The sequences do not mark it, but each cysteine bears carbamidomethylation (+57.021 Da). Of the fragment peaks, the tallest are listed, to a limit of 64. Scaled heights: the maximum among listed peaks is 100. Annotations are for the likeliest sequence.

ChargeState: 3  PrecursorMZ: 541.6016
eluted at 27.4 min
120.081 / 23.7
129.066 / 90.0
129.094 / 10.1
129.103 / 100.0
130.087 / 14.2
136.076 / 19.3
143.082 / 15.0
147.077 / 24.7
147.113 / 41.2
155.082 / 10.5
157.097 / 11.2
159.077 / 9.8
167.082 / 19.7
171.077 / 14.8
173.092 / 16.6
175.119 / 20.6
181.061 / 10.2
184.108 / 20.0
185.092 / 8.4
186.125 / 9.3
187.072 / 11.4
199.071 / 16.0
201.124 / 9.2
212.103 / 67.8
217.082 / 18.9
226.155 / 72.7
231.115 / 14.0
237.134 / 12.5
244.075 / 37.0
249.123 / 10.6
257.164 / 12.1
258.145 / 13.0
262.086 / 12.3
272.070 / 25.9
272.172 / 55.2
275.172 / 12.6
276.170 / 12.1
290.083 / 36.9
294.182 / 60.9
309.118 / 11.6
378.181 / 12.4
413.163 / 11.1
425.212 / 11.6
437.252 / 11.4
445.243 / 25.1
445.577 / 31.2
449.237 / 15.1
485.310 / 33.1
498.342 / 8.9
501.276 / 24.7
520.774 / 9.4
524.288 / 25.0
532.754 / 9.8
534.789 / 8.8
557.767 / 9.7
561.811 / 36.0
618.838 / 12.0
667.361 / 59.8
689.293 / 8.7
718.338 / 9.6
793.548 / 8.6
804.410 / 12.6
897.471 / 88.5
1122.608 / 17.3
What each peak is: y1-H2O at 129.103, y1-NH3 at 130.087, y1 at 147.113, y2-H2O at 257.164, y2-NH3 at 258.145, a2 at 262.086, b2-H2O at 272.070, y2 at 275.172, b2 at 290.083, int. PNPK at 437.252, y12 3+ at 445.243, y12 3+ M+1 at 445.577, y8 2+ at 449.237, y4 at 485.310, y10 2+ at 561.811, y11 2+ at 618.838, y12 2+ at 667.361, y8 at 897.471, y10 at 1122.608
Peptide: ECPNPKPDEAPLQK, 99%
Chemical formula: C69H111N19O24S; Error: +3.7 ppm; Explained intensity: 40%; Bond coverage: 7 of 13; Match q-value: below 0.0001

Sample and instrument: The material is from Mus musculus. Conditions of this sample: material: brain tryptic digest; dose: 100 ng peptide injected. Digestion enzyme: trypsin. The spectra come from Q Exactive, and fragmentation was by HCD.